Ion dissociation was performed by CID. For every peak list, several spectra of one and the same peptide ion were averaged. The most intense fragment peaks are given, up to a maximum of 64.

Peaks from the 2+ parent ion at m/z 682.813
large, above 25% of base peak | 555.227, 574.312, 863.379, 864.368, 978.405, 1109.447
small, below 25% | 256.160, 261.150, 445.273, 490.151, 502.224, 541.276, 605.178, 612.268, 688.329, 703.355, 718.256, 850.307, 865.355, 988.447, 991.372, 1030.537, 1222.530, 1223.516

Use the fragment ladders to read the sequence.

A precursor at m/z 682.813 with charge 2+ means a neutral mass of 1363.611 Da.

y series, read from the C-terminus, beginning at water plus a proton (19.018):
y2 261.150: +242.132 = a gap (could be E + L/I, or K + N, in either order)
y4 445.273: +184.123 = a gap (could be A + L/I, in either order)
y5 574.312: +129.039 = E
y6 703.355: +129.043 = E
y? 863.379: +160.024 = a gap (could be C + G, in either order)
y? 978.405: +115.026 = D
y? 1109.447: +131.042 = M
y? 1222.530: +113.083 = L/I
From the final y ion to the whole peptide (MH+): 142.09 = a gap consistent with A + A

b ions: N-terminus first, starting mass one proton (1.007):
b? 256.160: +255.153 = a gap (could be R + V, in either order)
b? 502.224: +246.064 = a gap (could be D + M, in either order)
b? 991.372: +489.148 = residues not identified by this step
Mass difference, last b ion to MH+ minus H2O: 355.24 = residues not identified by this step

Across the two ladders, b 991.372 to the complement of y 445.273: 71.02 = A
Across the two ladders, b 991.372 to the complement of y 261.150: 113.10 = L/I

Combined: [142.09]LMD[160.024]EEAL[242.132]. These steps give only the mass of each gap. L stands for leucine or isoleucine, which have the same mass.

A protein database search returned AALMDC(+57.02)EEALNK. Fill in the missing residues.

The gap of 142.09 is AA, calculated 142.074.
The gap of 160.024 is C(+57.02), calculated 160.031.
The gap of 242.132 is NK, calculated 242.138.
The peptide's calculated mass is 1363.611 Da.

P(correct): 99%
Peak identities: y8 978.405; y9 1109.447; y7 863.379; y9++ 555.227; y5 574.312; y7 13C 864.368; y6 703.355; y10 1222.530; y2 261.150; b3 256.160; y4 445.273; b9 991.372; y10 13C 1223.516; internal C(+57.02)EEA 490.151; b5 502.224